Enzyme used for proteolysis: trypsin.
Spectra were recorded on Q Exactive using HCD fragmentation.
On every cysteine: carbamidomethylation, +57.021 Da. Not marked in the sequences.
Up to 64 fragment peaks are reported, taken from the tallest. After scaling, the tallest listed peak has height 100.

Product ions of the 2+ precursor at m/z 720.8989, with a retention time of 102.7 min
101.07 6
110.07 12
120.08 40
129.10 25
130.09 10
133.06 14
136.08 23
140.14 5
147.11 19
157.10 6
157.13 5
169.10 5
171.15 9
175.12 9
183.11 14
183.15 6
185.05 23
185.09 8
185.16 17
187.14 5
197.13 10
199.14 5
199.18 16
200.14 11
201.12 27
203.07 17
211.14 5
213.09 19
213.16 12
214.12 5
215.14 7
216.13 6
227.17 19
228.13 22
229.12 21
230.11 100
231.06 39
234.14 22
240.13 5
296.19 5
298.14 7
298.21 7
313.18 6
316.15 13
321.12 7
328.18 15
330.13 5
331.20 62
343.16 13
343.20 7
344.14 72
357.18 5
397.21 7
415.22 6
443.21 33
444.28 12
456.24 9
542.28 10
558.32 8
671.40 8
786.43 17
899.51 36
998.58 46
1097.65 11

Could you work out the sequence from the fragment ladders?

The precursor has m/z 720.8989 and charge 2+, which gives a neutral mass of 1439.783 Da.

y series | from C-terminus | start H2O + H+ (19.018):
y1 147.11: +128.09 = K
y2 234.14: +87.03 = S
y3 331.20: +97.06 = P
y4 444.28: +113.08 = L/I
y5 558.32: +114.04 = N
y6 671.40: +113.08 = L/I
y7 786.43: +115.03 = D
y8 899.51: +113.08 = L/I
y9 998.58: +99.07 = V
y10 1097.65: +99.07 = V
Interval from the last y ion to the full peptide (MH+): 343.14 = residues left unassigned

b ladder, starting at 1.007 for a proton, read from the N-terminus:
b2 231.06: +230.05 = maybe D + D
b3 344.14: +113.08 = L/I
b4 443.21: +99.07 = V
b5 542.28: +99.07 = V

Result: <230.05>LVVLDLNLPSK, incomplete where a mass is shown. Leu and Ile weigh the same, so both are written L.

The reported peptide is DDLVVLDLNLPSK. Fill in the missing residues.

Gap 230.05 -> DD (230.054)
Whole peptide: calculated 1439.787 Da, measured 1439.783.

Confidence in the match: 99%
Explained peaks: 147.11 [y1] | 234.14 [y2] | 331.20 [y3] | 444.28 [y4] | 558.32 [y5] | 671.40 [y6] | 786.43 [y7] | 899.51 [y8] | 998.58 [y9] | 1097.65 [y10] | 231.06 [b2] | 344.14 [b3] | 443.21 [b4] | 542.28 [b5] | 129.10 [y1-H2O] | 130.09 [y1-NH3] | 216.13 [y2-H2O] | 313.18 [y3-H2O] | 203.07 [a2] | 316.15 [a3] | 415.22 [a4] | 157.10 [PS-CO internal] | 171.15 [VV-CO internal] | 183.15 [LP-CO internal] | 185.09 [PS internal] | 185.16 [LV-CO internal] | 199.14 [VV internal] | 200.14 [LN-CO internal] | 201.12 [DL-CO internal] | 211.14 [LP internal] | 213.16 [LV internal] | 228.13 [LN internal] | 229.12 [DL internal] | 328.18 [DLV internal] | 343.16 [DLN internal] | 456.24 [LDLN internal]